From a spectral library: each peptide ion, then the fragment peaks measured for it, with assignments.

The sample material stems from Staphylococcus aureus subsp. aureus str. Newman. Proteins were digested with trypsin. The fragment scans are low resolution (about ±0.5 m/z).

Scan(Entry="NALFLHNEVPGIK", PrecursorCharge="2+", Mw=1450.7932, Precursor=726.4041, msms=[(268.0, 4), (282.2, 5, "b3-NH3"), (299.1, 20, "b3"), (367.2, 3), (396.3, 6, "y4-H2O"), (414.3, 77, "y4"), (415.3, 8, "y4 isotope"), (418.3, 3, "a4"), (429.2, 7, "b4-NH3"), (446.3, 11, "b4"), (447.3, 11), (503.9, 4, "y9 2+"), (513.3, 15, "y5"), (514.4, 5, "y5 isotope"), (542.3, 4, "b5-NH3"), (559.5, 5), (577.4, 25, "y10 2+"), (579.8, 5), (588.6, 14), (619.4, 7), (634.0, 46, "y11 2+"), (642.4, 5, "y6"), (653.7, 5), (668.2, 8), (669.5, 12, "y12 2+"), (696.4, 20, "b6"), (708.6, 13), (709.5, 14), (717.3, 15, "prec-H2O 2+"), (718.1, 21), (756.5, 33, "y7"), (757.5, 4, "y7 isotope"), (767.1, 3), (776.7, 4), (810.4, 7, "b7"), (827.4, 3), (853.5, 4), (875.8, 5), (881.8, 7), (882.6, 3), (889.2, 3), (893.5, 69, "y8"), (894.5, 11, "y8 isotope"), (922.5, 3, "b8-NH3"), (939.5, 21, "b8"), (940.5, 7, "b8 isotope"), (1006.6, 42, "y9"), (1007.7, 9, "y9 isotope"), (1010.6, 7, "a9"), (1020.6, 4, "b9-H2O"), (1021.6, 17, "b9-NH3"), (1038.6, 100, "b9"), (1039.6, 28, "b9 isotope"), (1053.6, 4), (1135.7, 5), (1153.7, 35, "y10"), (1154.7, 15, "y10 isotope"), (1165.6, 5), (1192.6, 5, "b11"), (1193.6, 3, "b11 isotope"), (1266.9, 4, "y11"), (1288.9, 4), (1305.7, 12, "b12"), (1306.7, 4, "b12 isotope")])
How sure: 0.99

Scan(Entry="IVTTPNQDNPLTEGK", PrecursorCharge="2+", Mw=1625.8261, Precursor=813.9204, msms=[(314.3, 5, "b3"), (397.3, 10, "b4-H2O"), (415.2, 6, "b4"), (434.3, 4, "y4"), (556.4, 3), (559.0, 3), (583.5, 3), (597.8, 4), (598.7, 5), (607.0, 100, "y11 2+"), (644.4, 15, "y6"), (657.6, 45, "y12 2+"), (685.4, 7), (690.2, 13), (699.0, 14, "y13-H2O 2+"), (700.3, 20), (701.2, 5), (708.1, 53, "y13 2+"), (746.4, 7), (757.6, 10, "y14 2+"), (758.5, 12, "y7"), (774.6, 7), (792.2, 9), (796.2, 63), (797.1, 14), (805.2, 49, "prec-H2O 2+"), (854.0, 6), (854.8, 15), (870.6, 3), (873.5, 5, "y8"), (874.6, 5), (911.1, 6), (925.6, 3), (947.1, 7), (966.6, 5, "b9-NH3"), (967.8, 5), (971.7, 8), (972.8, 5), (1001.7, 7, "y9"), (1002.7, 6), (1013.4, 7), (1019.3, 15), (1025.1, 9), (1099.7, 4), (1101.7, 5), (1102.8, 4), (1103.9, 3), (1115.7, 3, "y10"), (1116.7, 10), (1117.7, 6), (1193.7, 5, "b11"), (1194.7, 3), (1211.8, 5), (1212.7, 87, "y11"), (1213.7, 37, "y11 isotope"), (1215.5, 5), (1313.8, 11, "y12"), (1314.8, 8, "y12 isotope"), (1329.7, 3), (1355.8, 3), (1405.9, 5, "b13-H2O"), (1414.9, 7, "y13"), (1415.9, 7, "y13 isotope"), (1423.8, 7, "b13")])
How sure: 0.90
Next best: IVTTPNQDNPITEGK, 0.05

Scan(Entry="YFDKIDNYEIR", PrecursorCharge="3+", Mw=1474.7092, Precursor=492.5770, msms=[(171.2, 1), (213.1, 1), (217.1, 1), (233.1, 2), (261.2, 1), (283.1, 26, "a2"), (284.2, 3), (288.2, 8, "y2"), (290.6, 2), (311.1, 8, "b2"), (318.0, 1), (330.2, 2), (344.4, 1), (382.7, 4), (391.8, 2, "b6 2+"), (407.4, 4), (417.2, 12, "y3"), (420.4, 5), (431.4, 4), (470.0, 5), (474.4, 8), (475.4, 5), (481.0, 8), (483.2, 8), (483.8, 5), (516.4, 6), (553.3, 8), (573.5, 36), (574.7, 9), (580.4, 9, "y4"), (583.4, 100, "y9 2+"), (608.5, 3), (630.1, 12), (633.3, 2), (648.2, 4), (657.0, 55, "y10 2+"), (687.7, 2), (694.4, 2, "y5"), (700.6, 8), (701.5, 2), (724.4, 4), (755.5, 1), (756.5, 1), (764.5, 2), (772.6, 1), (782.6, 3), (809.3, 3, "y6"), (813.5, 3), (870.6, 2), (878.6, 2), (879.6, 2), (896.4, 3, "b7"), (922.7, 3)])
How sure: 0.99

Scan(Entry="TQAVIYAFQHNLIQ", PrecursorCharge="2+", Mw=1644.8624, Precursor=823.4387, msms=[(260.2, 5, "y2"), (301.1, 4, "b3"), (347.4, 3), (406.3, 4), (465.3, 3), (513.4, 3, "b5"), (538.3, 3), (539.2, 4), (541.3, 4), (554.8, 4), (599.2, 4), (623.5, 5), (624.4, 5, "y5"), (628.8, 8), (630.4, 6), (637.3, 10, "b11 2+"), (671.4, 8), (676.6, 9, "b6"), (679.8, 42), (684.7, 11), (693.9, 100, "b12 2+"), (727.7, 8), (736.5, 9), (741.7, 25, "b13-H2O 2+"), (750.4, 36, "b13 2+"), (752.5, 6, "y6"), (788.2, 7), (797.1, 6), (801.5, 5), (805.2, 20), (806.3, 12), (811.5, 7), (814.1, 8), (894.7, 5, "b8"), (899.7, 17, "y7"), (910.7, 8), (941.6, 4), (946.2, 6), (962.5, 9), (970.5, 14, "y8"), (977.8, 4), (987.5, 7), (992.2, 5), (1025.2, 4), (1041.6, 3), (1046.5, 4), (1048.6, 3), (1071.7, 4), (1100.6, 4), (1106.8, 11), (1107.7, 12), (1108.8, 29), (1109.6, 16), (1133.1, 4), (1133.8, 12, "y9"), (1164.7, 4), (1239.7, 3), (1246.8, 6, "y10"), (1273.8, 4, "b11"), (1368.8, 5, "b12-H2O"), (1369.8, 4), (1386.8, 35, "b12"), (1417.0, 4, "y12"), (1499.9, 43, "b13")])
How sure: 0.99